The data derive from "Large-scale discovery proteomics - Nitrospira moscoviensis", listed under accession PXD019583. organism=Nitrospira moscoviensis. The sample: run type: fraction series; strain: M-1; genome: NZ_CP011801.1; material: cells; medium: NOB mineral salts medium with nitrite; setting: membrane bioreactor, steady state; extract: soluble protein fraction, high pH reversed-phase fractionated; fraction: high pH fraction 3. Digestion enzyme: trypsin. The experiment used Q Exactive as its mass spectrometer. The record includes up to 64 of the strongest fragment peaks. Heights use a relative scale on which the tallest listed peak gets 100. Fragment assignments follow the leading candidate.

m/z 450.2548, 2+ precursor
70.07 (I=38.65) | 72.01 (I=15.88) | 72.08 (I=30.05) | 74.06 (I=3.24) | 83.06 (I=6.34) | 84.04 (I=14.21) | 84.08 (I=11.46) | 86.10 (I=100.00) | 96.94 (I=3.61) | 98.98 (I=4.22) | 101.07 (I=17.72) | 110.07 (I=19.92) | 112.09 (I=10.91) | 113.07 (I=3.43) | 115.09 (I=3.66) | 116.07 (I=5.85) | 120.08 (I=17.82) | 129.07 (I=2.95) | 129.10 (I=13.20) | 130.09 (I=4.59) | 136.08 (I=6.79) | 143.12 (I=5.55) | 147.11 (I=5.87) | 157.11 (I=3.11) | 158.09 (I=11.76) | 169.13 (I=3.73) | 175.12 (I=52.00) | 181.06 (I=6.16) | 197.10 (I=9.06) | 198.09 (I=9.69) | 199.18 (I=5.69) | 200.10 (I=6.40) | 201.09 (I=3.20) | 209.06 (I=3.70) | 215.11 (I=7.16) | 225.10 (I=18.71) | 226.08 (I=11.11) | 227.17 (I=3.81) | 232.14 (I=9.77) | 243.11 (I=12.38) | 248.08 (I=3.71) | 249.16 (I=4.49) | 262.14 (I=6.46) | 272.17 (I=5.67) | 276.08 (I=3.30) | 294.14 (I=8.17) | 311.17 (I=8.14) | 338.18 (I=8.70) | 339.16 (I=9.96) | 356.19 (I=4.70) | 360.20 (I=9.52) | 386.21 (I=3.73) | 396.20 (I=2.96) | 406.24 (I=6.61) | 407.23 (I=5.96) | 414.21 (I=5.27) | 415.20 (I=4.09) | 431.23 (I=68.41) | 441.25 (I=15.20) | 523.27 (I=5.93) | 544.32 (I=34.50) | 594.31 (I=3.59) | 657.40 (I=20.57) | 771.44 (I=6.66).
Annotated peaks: 86.10: imm. L/I, 431.23: y4, 175.12: y1, 544.32: y5, 657.40: y6, 225.10: b2-H2O, 101.07: a1, 441.25: parent-H2O²⁺, 84.04: imm. Q-NH3, 243.11: b2, 158.09: y1-NH3, 226.08: b2-NH3, 112.09: imm. R-NH3, 339.16: b3-NH3, 232.14: y2, 360.20: y3, 338.18: b3-H2O, 215.11: a2, 771.44: y7, 200.10: internal AQ, 199.18: internal LI-CO, 414.21: y4-NH3, 356.19: b3, 227.17: internal LI, 157.11: y1-H2O
Peptide: QNLIAQGR - almost certain
Chemical formula: C37H66N14O12; Calculated mass: 898.4985 Da; Share of listed intensity explained: 60%; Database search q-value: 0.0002; Residues the ladder does not order: none